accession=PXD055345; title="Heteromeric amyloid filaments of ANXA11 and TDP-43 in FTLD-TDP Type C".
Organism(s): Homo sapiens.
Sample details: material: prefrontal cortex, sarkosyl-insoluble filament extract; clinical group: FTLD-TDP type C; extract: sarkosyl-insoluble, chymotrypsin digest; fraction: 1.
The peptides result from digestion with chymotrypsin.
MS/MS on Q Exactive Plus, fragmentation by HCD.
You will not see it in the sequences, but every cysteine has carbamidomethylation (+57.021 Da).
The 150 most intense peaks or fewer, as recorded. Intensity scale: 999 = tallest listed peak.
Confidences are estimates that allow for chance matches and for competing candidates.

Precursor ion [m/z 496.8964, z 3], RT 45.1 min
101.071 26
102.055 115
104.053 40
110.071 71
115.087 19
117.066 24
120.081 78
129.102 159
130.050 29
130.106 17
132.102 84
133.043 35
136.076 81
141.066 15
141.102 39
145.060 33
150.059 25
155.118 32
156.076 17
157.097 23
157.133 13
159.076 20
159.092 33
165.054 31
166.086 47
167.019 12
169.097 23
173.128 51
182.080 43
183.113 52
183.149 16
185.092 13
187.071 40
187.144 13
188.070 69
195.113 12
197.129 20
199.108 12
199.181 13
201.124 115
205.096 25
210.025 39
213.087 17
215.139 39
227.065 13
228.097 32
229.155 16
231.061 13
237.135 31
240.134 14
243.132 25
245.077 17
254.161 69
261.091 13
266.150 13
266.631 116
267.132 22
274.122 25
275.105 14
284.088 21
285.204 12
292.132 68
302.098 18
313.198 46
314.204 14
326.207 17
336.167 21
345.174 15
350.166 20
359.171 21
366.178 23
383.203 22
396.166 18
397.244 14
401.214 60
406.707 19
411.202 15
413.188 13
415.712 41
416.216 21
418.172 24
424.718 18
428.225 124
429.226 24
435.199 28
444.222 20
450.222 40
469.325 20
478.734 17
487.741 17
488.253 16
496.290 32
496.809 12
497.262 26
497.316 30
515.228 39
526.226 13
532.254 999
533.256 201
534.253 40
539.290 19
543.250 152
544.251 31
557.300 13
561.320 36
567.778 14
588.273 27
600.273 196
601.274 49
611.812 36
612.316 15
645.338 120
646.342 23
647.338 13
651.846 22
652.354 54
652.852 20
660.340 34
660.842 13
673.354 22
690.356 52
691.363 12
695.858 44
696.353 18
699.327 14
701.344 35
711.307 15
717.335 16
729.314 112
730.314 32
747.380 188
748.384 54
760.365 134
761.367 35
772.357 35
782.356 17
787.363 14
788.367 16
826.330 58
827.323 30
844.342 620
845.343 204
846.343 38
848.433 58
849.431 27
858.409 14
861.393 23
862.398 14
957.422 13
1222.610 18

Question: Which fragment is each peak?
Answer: 102.055 is imm. E | 104.053 is imm. M | 129.102 is internal GV-CO | 130.106 is internal GV-CO 13C | 150.059 is y1 | 157.097 is internal GV | 159.076 is internal GE-CO | 187.071 is internal GE | 227.065 is internal ED-H2O | 231.061 is internal DD | 245.077 is internal ED | 254.161 is internal PR | 261.091 is y2-H2O | 266.631 is y4++ | 267.132 is y4++ 13C | 284.088 is internal DGE-H2O | 285.204 is a3 | 302.098 is internal DGE | 313.198 is b3 | 314.204 is b3 13C | 383.203 is internal PRE | 411.202 is b4-NH3 | 418.172 is y3-NH3 | 428.225 is b4 | 429.226 is b4 13C | 435.199 is y3 | 496.290 is internal IPRE | 515.228 is y4-NH3 | 526.226 is b5-NH3 | 532.254 is y4 | 533.256 is y4 13C | 543.250 is b5 | 544.251 is b5 13C | 600.273 is b6 | 601.274 is b6 13C | 645.338 is y5 | 646.342 is y5 13C | 711.307 is b7-H2O | 729.314 is b7 | 730.314 is b7 13C | 760.365 is y6 | 761.367 is y6 13C | 826.330 is b8-H2O | 827.323 is b8-NH3 | 844.342 is b8 | 845.343 is b8 13C | 846.343 is b8 13C2 | 957.422 is b9

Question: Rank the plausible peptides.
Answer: RGVDDGEDIPREM (prob. 0.99)

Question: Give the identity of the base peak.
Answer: m/z: 532.254 | Ion: y4 | Description: the last 4 residues (PREM), charge 1+

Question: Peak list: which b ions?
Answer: b3, b4, b5, b6, b7, b8 and b9.